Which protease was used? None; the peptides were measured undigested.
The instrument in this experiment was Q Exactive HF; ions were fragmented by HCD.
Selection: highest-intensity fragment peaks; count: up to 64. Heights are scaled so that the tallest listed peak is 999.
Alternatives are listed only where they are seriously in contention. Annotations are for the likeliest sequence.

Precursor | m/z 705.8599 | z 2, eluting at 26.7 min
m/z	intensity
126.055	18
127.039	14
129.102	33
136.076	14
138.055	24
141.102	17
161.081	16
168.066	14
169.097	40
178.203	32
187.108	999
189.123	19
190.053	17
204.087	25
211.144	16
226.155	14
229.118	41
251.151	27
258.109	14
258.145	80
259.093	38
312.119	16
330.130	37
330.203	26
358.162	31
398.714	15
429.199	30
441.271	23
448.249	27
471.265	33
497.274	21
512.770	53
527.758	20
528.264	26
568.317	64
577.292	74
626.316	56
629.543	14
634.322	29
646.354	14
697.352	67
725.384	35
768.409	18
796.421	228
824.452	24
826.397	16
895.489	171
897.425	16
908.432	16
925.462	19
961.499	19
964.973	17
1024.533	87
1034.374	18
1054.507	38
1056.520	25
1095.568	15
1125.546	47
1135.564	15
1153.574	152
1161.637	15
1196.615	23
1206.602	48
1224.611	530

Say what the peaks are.
187.108 -> y2; 258.145 -> y3; 169.097 -> b2; 497.274 -> b5; 626.316 -> b6; 697.352 -> b7; 796.421 -> b8; 398.714 -> b8++; 895.489 -> b9; 448.249 -> b9++; 1024.533 -> b10; 512.770 -> b10++; 1153.574 -> b11; 577.292 -> b11++; 1224.611 -> b12; 1135.564 -> b11-H2O; 1206.602 -> b12-H2O; 141.102 -> a2; 1196.615 -> a12; 226.155 -> int PK; 229.118 -> int VE; 259.093 -> int EE; 312.119 -> int AEE-H2O; 330.130 -> int AEE; 358.162 -> int VEE; 429.199 -> int EEAV

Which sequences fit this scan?
#1 APKAEEAVVEEAPA (99%)

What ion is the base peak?
For m/z 187.108, the assignment is y2: the last 2 residues (PA), charge 1+.

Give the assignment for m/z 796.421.
The ion at m/z 796.421 is b8, corresponding to the first 8 residues (APKAEEAV), charge 1+.